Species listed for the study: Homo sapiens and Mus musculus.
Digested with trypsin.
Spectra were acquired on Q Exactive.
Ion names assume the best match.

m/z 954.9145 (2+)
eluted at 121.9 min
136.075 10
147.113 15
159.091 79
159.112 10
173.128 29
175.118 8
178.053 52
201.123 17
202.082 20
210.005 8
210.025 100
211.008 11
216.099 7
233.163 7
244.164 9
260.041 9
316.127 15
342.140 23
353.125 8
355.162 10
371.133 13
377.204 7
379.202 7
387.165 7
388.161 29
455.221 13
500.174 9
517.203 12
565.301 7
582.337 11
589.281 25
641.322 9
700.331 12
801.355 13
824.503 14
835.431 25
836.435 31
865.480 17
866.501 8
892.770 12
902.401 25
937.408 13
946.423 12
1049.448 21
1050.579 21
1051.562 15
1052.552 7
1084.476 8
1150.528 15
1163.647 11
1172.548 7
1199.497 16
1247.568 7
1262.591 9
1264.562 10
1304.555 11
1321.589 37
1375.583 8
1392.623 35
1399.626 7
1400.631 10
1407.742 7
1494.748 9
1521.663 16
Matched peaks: nothing assigned
Plausible peptides: no reliable match
Neutral mass: 1907.814 Da